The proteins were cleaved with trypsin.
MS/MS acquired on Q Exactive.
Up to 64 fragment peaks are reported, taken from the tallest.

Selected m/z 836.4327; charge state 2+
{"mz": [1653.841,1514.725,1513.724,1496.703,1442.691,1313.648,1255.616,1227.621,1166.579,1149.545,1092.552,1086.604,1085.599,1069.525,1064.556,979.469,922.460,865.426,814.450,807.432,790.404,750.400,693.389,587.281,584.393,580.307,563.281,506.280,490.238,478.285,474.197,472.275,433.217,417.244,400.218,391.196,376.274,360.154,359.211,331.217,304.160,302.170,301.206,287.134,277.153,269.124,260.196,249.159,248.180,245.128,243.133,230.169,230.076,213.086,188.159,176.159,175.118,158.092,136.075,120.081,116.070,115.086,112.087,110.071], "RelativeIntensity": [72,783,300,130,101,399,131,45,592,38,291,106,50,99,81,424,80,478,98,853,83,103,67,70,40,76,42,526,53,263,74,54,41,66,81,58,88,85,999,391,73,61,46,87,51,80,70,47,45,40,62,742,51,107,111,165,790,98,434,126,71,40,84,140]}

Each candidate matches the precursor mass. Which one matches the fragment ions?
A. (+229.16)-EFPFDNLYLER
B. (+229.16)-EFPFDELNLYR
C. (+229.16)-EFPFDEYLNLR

Answer: A, (+229.16)-EFPFDNLYLER.

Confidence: 99%
What each peak is:
m/z 112.087: imm R-NH3
m/z 120.081: imm F
m/z 136.075: imm Y
m/z 158.092: y1-NH3+
m/z 175.118: y1+
m/z 230.076: internal DN
m/z 230.169: cleaved tag
m/z 243.133: internal LE
m/z 245.128: internal FP
m/z 249.159: internal LY-CO
m/z 277.153: internal LY
m/z 287.134: y2-NH3+
m/z 304.160: y2+
m/z 331.217: a1+
m/z 359.211: b1+
m/z 360.154: internal PFD
m/z 391.196: internal NLY
m/z 400.218: y3-NH3+
m/z 417.244: y3+
m/z 474.197: internal PFDN
m/z 478.285: a2+
m/z 506.280: b2+
m/z 563.281: y4-NH3+
m/z 580.307: y4+
m/z 587.281: internal PFDNL
m/z 693.389: y5+
m/z 750.400: b4+
m/z 790.404: y6-NH3+
m/z 807.432: y6+
m/z 865.426: b5+
m/z 922.460: y7+
m/z 979.469: b6+
m/z 1064.556: a7+
m/z 1069.525: y8+
m/z 1092.552: b7+
m/z 1149.545: y9-NH3+
m/z 1166.579: y9+
m/z 1227.621: a8+
m/z 1255.616: b8+
m/z 1313.648: y10+